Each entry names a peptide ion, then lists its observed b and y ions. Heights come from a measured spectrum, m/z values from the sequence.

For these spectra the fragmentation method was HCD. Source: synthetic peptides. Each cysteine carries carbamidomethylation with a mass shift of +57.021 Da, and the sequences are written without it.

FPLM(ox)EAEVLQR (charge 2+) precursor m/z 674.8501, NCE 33
[
{175.12, 20} = y1
{245.13, 48} = b2
{303.18, 11} = y2
{358.21, 11} = b3
{416.26, 19} = y3
{496.25, 9} = y8++
{505.25, 8} = b4
{515.33, 23} = y4
{552.79, 9} = y9++
{601.32, 100} = y10++
{634.29, 3} = b5
{644.37, 28} = y5
{705.33, 2} = b6
{715.41, 45} = y6
{834.37, 3} = b7
{844.45, 57} = y7
{933.44, 3} = b8
{991.49, 41} = y8
{1046.52, 1} = b9
{1104.57, 25} = y9
{1201.62, 3} = y10
]

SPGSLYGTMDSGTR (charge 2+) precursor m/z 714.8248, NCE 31
[
{175.12, 5} = y1
{185.09, 15} = b2
{242.11, 24} = b3
{329.15, 22} = b4
{333.19, 2} = y3
{420.22, 32} = y4
{442.23, 15} = b5
{535.25, 6} = y5
{605.29, 4} = b6
{662.31, 5} = b7
{666.29, 8} = y6
{671.31, 17} = y13++
{767.34, 15} = y7
{824.36, 89} = y8
{987.42, 100} = y9
{1100.50, 28} = y10
{1187.54, 14} = y11
{1244.56, 26} = y12
]

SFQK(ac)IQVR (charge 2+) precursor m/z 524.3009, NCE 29
[
{175.12, 19} = y1
{235.11, 26} = b2
{274.19, 20} = y2
{363.17, 9} = b3
{402.25, 46} = y3
{407.25, 29} = y6++
{480.78, 10} = y7++
{515.33, 60} = y4
{533.27, 19} = b4
{646.36, 3} = b5
{685.44, 84} = y5
{813.49, 100} = y6
]

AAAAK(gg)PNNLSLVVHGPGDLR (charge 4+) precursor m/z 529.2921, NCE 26
[
{143.08, 44} = b2
{175.12, 6} = y1
{214.12, 18} = b3
{285.16, 7} = b4
{288.20, 46} = y2
{376.20, 13} = y7++
{425.73, 7} = y8++
{426.72, 3} = b8++
{475.26, 10} = y9++
{527.29, 12} = b5
{531.81, 21} = y10++
{552.31, 8} = b16+++
{557.30, 9} = y5
{575.32, 90} = y11++
{610.67, 32} = y16+++
{614.33, 37} = y6
{631.86, 14} = y12++
{634.35, 19} = y17+++
{658.03, 45} = y18+++
{681.71, 9} = y19+++
{682.39, 6} = b13++
{688.89, 14} = y13++
{738.39, 5} = b7
{745.91, 4} = y14++
{751.38, 28} = y7
{794.43, 100} = y15++
{850.45, 12} = y8
{852.43, 9} = b8
{949.52, 5} = y9
]

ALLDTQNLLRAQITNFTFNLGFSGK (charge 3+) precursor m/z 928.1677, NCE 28
[
{147.11, 20} = y1
{185.13, 100} = b2
{204.13, 17} = y2
{291.17, 47} = y3
{298.21, 33} = b3
{413.24, 23} = b4
{438.23, 13} = y4
{495.26, 60} = y5
{514.29, 13} = b5
{569.83, 13} = b10++
{605.35, 13} = b11++
{608.34, 20} = y6
{642.35, 13} = b6
{669.38, 27} = b12++
{722.38, 40} = y7
{723.37, 20} = y13++
{756.39, 13} = b7
{776.45, 13} = b14++
{869.45, 57} = y8
{900.97, 33} = y16++
{957.53, 33} = b17++
{970.50, 63} = y9
{1071.08, 17} = y19++
{1117.57, 40} = y10
{1135.11, 20} = y20++
{1185.63, 20} = y21++
{1231.61, 33} = y11
{1243.15, 30} = y22++
{1299.69, 20} = y23++
{1332.66, 60} = y12
{1337.75, 20} = b12
{1450.84, 17} = b13
]

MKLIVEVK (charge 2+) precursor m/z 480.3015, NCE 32
[
{147.11, 20} = y1
{246.18, 40} = y2
{260.14, 27} = b2
{373.23, 19} = b3
{375.22, 13} = y3
{414.78, 21} = y7++
{474.29, 27} = y4
{486.31, 3} = b4
{585.38, 2} = b5
{587.38, 38} = y5
{700.46, 100} = y6
{714.42, 4} = b6
{813.49, 1} = b7
{828.56, 20} = y7
]

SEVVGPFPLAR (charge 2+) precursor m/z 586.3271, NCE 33
[
{175.12, 6} = y1
{217.08, 79} = b2
{246.16, 1} = y2
{316.15, 48} = b3
{350.71, 6} = y6++
{379.22, 4} = y7++
{415.22, 3} = b4
{456.29, 14} = y4
{472.24, 2} = b5
{603.36, 3} = y5
{700.41, 43} = y6
{757.44, 100} = y7
{856.50, 48} = y8
{955.57, 10} = y9
]

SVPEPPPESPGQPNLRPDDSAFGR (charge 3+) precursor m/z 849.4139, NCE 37
[
{175.12, 13} = y1
{187.11, 6} = b2
{232.14, 1} = y2
{284.16, 1} = b3
{379.21, 3} = y3
{450.25, 3} = y4
{510.75, 1} = y9++
{537.28, 61} = y5
{652.30, 32} = y6
{672.84, 19} = y12++
{736.87, 3} = y13++
{765.38, 12} = y14++
{813.90, 62} = y15++
{857.42, 65} = y16++
{864.38, 16} = y8
{921.94, 22} = y17++
{970.47, 100} = y18++
{1018.99, 45} = y19++
{1020.49, 6} = y9
{1067.52, 28} = y20++
]

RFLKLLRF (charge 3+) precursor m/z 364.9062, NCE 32
[
{166.09, 9} = y1
{304.18, 60} = b2
{322.19, 15} = y2
{329.72, 13} = b5++
{417.26, 42} = b3
{435.27, 100} = y3
{545.36, 34} = b4
{548.36, 99} = y4
{676.45, 20} = y5
{789.53, 5} = y6
]

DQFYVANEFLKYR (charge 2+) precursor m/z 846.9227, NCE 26
[
{175.12, 9} = y1
{244.09, 100} = b2
{338.18, 16} = y2
{391.16, 75} = b3
{466.28, 13} = y3
{520.78, 3} = y8++
{554.22, 26} = b4
{570.31, 7} = y9++
{579.36, 6} = y4
{651.85, 19} = y10++
{653.29, 9} = b5
{724.33, 3} = b6
{725.38, 30} = y11++
{726.43, 8} = y5
{789.41, 12} = y12++
{855.47, 5} = y6
{967.42, 2} = b8
{969.52, 16} = y7
{1040.55, 41} = y8
{1139.62, 27} = y9
{1302.68, 18} = y10
{1449.75, 9} = y11
]

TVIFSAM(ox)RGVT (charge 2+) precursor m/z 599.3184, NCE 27
[
{120.07, 10} = y1
{201.12, 100} = b2
{219.13, 1} = y2
{314.21, 31} = b3
{369.18, 3} = y7++
{432.26, 4} = y4
{442.72, 6} = y8++
{461.28, 4} = b4
{461.74, 2} = b8++
{490.26, 12} = b9++
{499.26, 13} = y9++
{539.79, 3} = b10++
{548.31, 2} = b5
{579.29, 8} = y5
{650.33, 12} = y6
{737.36, 50} = y7
{766.38, 2} = b7
{884.43, 59} = y8
{922.48, 1} = b8
{979.50, 5} = b9
{997.51, 41} = y9
{1078.57, 4} = b10
]

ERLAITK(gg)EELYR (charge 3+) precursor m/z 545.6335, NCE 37
[
{175.12, 25} = y1
{286.15, 10} = b2
{338.18, 21} = y2
{342.71, 2} = b6++
{399.24, 7} = b3
{451.27, 35} = y3
{463.77, 2} = b7++
{470.27, 51} = b4
{476.25, 2} = y6++
{526.77, 3} = y7++
{580.31, 62} = y4
{583.36, 46} = b5
{684.40, 27} = b6
{709.35, 100} = y5
{951.49, 13} = y6
{1052.54, 8} = y7
]